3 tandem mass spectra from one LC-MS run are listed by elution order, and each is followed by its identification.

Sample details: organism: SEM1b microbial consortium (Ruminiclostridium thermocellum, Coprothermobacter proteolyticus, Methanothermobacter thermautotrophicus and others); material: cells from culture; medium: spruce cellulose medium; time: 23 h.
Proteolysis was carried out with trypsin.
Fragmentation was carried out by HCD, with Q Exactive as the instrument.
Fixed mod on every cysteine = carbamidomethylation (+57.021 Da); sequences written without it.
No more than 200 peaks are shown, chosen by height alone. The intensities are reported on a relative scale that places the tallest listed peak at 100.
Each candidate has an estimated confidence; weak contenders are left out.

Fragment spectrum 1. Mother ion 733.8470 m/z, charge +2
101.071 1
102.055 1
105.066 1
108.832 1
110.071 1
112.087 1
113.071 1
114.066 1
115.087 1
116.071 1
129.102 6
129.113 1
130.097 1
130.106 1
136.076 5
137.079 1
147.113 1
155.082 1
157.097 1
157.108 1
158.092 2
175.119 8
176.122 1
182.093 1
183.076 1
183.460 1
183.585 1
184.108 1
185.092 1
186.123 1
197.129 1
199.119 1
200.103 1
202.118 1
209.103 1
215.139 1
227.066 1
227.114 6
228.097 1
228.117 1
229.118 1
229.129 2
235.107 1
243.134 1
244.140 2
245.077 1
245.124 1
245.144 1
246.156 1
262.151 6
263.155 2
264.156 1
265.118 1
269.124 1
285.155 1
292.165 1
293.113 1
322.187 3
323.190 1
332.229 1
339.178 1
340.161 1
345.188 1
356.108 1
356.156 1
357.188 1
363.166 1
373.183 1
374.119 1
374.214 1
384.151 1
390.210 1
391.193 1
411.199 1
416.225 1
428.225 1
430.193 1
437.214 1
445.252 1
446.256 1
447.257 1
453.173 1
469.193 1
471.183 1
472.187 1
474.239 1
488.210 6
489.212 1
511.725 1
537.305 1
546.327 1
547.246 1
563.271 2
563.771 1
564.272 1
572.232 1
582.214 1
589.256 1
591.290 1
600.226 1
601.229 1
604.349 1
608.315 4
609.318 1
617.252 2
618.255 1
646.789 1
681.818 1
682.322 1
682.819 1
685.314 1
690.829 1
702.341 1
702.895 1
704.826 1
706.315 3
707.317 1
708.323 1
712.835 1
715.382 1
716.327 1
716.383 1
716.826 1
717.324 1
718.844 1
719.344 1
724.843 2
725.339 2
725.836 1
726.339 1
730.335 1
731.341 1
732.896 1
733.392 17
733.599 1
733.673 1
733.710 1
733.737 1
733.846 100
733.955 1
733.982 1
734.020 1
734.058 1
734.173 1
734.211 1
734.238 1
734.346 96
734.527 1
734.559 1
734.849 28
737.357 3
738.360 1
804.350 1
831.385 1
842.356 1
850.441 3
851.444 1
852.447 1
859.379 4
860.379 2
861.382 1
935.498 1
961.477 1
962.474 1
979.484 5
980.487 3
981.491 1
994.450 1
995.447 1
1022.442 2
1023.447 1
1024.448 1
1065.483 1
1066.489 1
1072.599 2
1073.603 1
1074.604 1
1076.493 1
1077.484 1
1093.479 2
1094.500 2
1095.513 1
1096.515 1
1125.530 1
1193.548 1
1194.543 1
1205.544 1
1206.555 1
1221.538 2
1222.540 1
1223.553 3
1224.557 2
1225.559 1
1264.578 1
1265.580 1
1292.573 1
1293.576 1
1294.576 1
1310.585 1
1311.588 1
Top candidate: SREDEIEYAQAR [very strong]
Peak identities:
mz,ion
101.071,immonium Q
102.055,immonium E
112.087,immonium R-NH3
129.113,immonium R
136.076,immonium Y
137.079,immonium Y iso1
157.108,y1-H2O
158.092,y1-NH3
175.119,y1
176.122,y1 iso1
200.103,internal-AQ
215.139,internal-EI-CO
227.066,internal-ED-H2O
227.114,b2-NH3
228.117,b2-NH3 iso1
229.129,y2-NH3
235.107,internal-YA
243.134,internal-EI
244.140,b2
245.077,internal-ED
245.144,b2 iso1
246.156,y2
265.118,internal-EY-CO
293.113,internal-EY
345.188,a3
356.108,internal-EDE-H2O
356.156,b3-NH3
357.188,y3-NH3
363.166,internal-YAQ
373.183,b3
374.119,internal-EDE
374.214,y3
428.225,y4-NH3
430.193,b7++
445.252,y4
446.256,y4 iso1
471.183,b4-NH3
472.187,b4-NH3 iso1
488.210,b4
489.212,b4 iso1
511.725,b8++
547.246,b9++
589.256,a5
591.290,y5-NH3
600.226,b5-NH3
601.229,b5-NH3 iso1
608.315,y5
609.318,y5 iso1
617.252,b5
618.255,b5 iso1
646.789,b11++
681.818,y11-NH3++
682.322,y11-NH3++ iso1
682.819,y11-NH3++ iso2
702.341,a6
719.344,y6-H2O
724.843,precursor-H2O++
725.339,precursor-NH3++
725.836,precursor-NH3++ iso1
726.339,precursor-NH3++ iso2
730.335,b6
731.341,b6 iso1
733.846,precursor++
737.357,y6
738.360,y6 iso1
831.385,a7
842.356,b7-NH3
850.441,y7
851.444,y7 iso1
852.447,y7 iso2
859.379,b7
860.379,b7 iso1
861.382,b7 iso2
961.477,y8-H2O
962.474,y8-H2O iso1
979.484,y8
980.487,y8 iso1
981.491,y8 iso2
994.450,a8
995.447,a8 iso1
1022.442,b8
1023.447,b8 iso1
1024.448,b8 iso2
1065.483,a9
1066.489,a9 iso1
1076.493,y9-H2O
1077.484,y9-NH3
1093.479,b9
1193.548,a10
1194.543,a10 iso1
1205.544,y10-H2O
1206.555,y10-H2O iso1
1221.538,b10
1222.540,b10 iso1
1223.553,y10
1224.557,y10 iso1
1225.559,y10 iso2
1264.578,a11
1265.580,a11 iso1
1292.573,b11
1293.576,b11 iso1
1294.576,b11 iso2

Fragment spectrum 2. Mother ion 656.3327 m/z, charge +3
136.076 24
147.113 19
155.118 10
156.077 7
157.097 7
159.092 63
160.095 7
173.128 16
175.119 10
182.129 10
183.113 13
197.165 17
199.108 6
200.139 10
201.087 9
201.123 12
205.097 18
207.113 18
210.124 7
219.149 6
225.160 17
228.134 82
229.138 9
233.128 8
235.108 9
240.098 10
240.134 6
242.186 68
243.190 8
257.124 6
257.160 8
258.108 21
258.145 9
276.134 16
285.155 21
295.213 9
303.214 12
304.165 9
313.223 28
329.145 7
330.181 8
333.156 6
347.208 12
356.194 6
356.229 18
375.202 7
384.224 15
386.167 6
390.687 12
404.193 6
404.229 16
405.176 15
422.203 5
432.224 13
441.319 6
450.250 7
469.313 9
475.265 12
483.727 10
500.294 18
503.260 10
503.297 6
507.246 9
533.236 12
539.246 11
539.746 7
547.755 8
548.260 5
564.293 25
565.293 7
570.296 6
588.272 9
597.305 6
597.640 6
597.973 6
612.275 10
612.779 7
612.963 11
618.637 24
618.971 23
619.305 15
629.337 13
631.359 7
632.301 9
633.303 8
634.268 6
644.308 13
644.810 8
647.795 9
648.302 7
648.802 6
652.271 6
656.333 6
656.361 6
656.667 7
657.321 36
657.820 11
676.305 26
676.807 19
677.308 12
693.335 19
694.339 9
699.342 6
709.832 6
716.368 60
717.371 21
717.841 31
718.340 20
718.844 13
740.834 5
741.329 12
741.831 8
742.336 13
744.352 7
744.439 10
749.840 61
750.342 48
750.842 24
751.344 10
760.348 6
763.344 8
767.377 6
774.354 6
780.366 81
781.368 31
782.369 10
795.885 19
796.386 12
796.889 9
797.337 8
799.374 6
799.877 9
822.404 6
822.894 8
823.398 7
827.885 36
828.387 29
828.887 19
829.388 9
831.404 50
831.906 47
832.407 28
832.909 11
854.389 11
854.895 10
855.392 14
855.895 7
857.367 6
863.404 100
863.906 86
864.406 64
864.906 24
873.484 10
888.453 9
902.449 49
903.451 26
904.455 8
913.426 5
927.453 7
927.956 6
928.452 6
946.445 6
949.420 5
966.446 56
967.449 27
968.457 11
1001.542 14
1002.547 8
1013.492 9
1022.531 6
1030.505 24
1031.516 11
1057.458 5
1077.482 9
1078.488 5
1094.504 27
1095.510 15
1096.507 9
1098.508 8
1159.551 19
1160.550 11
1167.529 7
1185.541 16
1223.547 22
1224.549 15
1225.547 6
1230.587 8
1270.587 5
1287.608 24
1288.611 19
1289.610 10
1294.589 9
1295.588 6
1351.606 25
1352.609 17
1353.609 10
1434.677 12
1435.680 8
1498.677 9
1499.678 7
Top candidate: LKAGVFGAEQWSENM[Oxidation]RK [very strong]
Peak identities:
mz,ion
147.113,y1
157.097,internal-GV
159.092,immonium W
160.095,immonium W iso1
200.139,internal-KA
201.087,internal-AE
205.097,internal-FG
225.160,b2-NH3
228.134,internal-AGV
229.138,internal-AGV iso1
240.098,internal-EQ-H2O
242.186,b2
243.190,b2 iso1
257.160,internal-KAG
258.108,internal-EQ
276.134,internal-FGA
295.213,b3-H2O
303.214,y2
304.165,internal-GVF
313.223,b3
329.145,internal-AEQ
356.229,internal-KAGV
375.202,internal-AGVF
386.167,internal-GAEQ
390.687,y6++
405.176,internal-FGAE
441.319,a5
450.250,y3
469.313,b5
483.727,y7++
500.294,y4-CH4SO
539.246,y8-NH3++
539.746,y8-NH3++ iso1
547.755,y8++
548.260,y8++ iso1
564.293,y4
565.293,y4 iso1
612.275,y9++
612.779,y9++ iso1
618.637,y16+++
618.971,y16+++ iso1
619.305,y16+++ iso2
629.337,y5-CH4SO
644.308,y11-CH4SO++
644.810,y11-CH4SO++ iso1
647.795,y10++
648.302,y10++ iso1
648.802,y10++ iso2
656.333,precursor+++
656.667,precursor+++ iso1
676.305,y11++
676.807,y11++ iso1
677.308,y11++ iso2
693.335,y5
694.339,y5 iso1
716.368,y6-CH4SO
717.371,y6-CH4SO iso1
717.841,y12-CH4SO++
718.340,y12-CH4SO++ iso1
718.844,y12-CH4SO++ iso2
740.834,y12-H2O++
741.329,y12-NH3++
741.831,y12-NH3++ iso1
742.336,y12-NH3++ iso2
744.439,b8
749.840,y12++
750.342,y12++ iso1
750.842,y12++ iso2
751.344,y12++ iso3
763.344,y6-NH3
767.377,y13-CH4SO++
780.366,y6
781.368,y6 iso1
782.369,y6 iso2
795.885,y14-CH4SO++
796.386,y14-CH4SO++ iso1
796.889,y14-CH4SO++ iso2
799.374,y13++
799.877,y13++ iso1
827.885,y14++
828.387,y14++ iso1
828.887,y14++ iso2
829.388,y14++ iso3
831.404,y15-CH4SO++
831.906,y15-CH4SO++ iso1
832.407,y15-CH4SO++ iso2
832.909,y15-CH4SO++ iso3
863.404,y15++
863.906,y15++ iso1
864.406,y15++ iso2
864.906,y15++ iso3
873.484,b9
902.449,y7-CH4SO
903.451,y7-CH4SO iso1
904.455,y7-CH4SO iso2
927.453,y16++
927.956,y16++ iso1
928.452,y16++ iso2
949.420,y7-NH3
966.446,y7
967.449,y7 iso1
968.457,y7 iso2
1001.542,b10
1002.547,b10 iso1
1030.505,y8-CH4SO
1031.516,y8-CH4SO iso1
1077.482,y8-NH3
1078.488,y8-NH3 iso1
1094.504,y8
1095.510,y8 iso1
1096.507,y8 iso2
1159.551,y9-CH4SO
1160.550,y9-CH4SO iso1
1223.547,y9
1224.549,y9 iso1
1225.547,y9 iso2
1230.587,y10-CH4SO
1287.608,y11-CH4SO
1288.611,y11-CH4SO iso1
1289.610,y11-CH4SO iso2
1294.589,y10
1295.588,y10 iso1
1351.606,y11
1352.609,y11 iso1
1353.609,y11 iso2
1434.677,y12-CH4SO
1435.680,y12-CH4SO iso1
1498.677,y12
1499.678,y12 iso1

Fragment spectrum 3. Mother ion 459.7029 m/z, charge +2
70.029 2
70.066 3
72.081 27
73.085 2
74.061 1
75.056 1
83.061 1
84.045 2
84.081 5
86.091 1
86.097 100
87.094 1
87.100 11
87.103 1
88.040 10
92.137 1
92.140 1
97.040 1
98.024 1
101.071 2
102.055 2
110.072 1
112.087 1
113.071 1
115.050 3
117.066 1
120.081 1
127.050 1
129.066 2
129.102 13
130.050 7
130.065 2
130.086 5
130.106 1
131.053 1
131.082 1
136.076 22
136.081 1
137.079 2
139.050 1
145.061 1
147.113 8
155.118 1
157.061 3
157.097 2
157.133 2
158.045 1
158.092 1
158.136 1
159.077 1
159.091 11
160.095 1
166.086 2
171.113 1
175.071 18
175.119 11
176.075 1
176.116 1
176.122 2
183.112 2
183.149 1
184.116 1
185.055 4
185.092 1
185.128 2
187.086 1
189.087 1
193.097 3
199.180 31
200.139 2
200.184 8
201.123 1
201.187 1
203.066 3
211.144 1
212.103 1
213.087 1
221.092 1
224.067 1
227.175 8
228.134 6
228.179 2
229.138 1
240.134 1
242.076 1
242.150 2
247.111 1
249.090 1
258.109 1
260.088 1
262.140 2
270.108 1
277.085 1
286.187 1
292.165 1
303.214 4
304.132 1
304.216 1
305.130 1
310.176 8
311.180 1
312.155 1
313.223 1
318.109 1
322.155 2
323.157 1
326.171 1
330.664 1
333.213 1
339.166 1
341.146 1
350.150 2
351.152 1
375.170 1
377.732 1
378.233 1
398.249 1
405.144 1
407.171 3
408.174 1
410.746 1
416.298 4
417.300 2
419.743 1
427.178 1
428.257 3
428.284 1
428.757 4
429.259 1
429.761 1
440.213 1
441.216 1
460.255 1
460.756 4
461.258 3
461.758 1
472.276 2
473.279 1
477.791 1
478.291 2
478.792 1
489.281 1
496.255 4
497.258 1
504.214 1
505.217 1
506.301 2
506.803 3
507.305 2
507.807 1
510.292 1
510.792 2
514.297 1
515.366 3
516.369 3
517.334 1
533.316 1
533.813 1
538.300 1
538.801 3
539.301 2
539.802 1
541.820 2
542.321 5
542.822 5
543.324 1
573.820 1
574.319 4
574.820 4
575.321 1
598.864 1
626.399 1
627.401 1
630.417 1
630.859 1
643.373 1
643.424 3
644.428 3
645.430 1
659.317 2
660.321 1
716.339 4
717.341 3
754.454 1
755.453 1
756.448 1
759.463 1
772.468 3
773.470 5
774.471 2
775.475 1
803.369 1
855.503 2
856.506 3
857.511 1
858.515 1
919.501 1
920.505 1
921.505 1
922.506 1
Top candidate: DSGYWYK [very strong]
Peak identities:
mz,ion
84.081,immonium K-NH3
88.040,a1
129.102,y1-H2O
130.086,y1-NH3
136.076,immonium Y
137.079,immonium Y iso1
147.113,y1
159.091,immonium W
160.095,immonium W iso1
175.071,a2
176.075,a2 iso1
185.055,b2-H2O
203.066,b2
242.076,b3-H2O
260.088,b3
292.165,y2-H2O
310.176,y2
311.180,y2 iso1
405.144,b4-H2O
407.171,internal-GYW
408.174,internal-GYW iso1
496.255,y3
497.258,y3 iso1
659.317,y4
660.321,y4 iso1
716.339,y5
717.341,y5 iso1
803.369,y6
Probably co-isolated: LLAGVM[Oxidation]EQVIKR (3+, m/z 458.27): y1 175.119, b2 227.175, y2 303.214, y3 416.298, y4 515.366, y5 643.424, y6 772.468, y7 919.501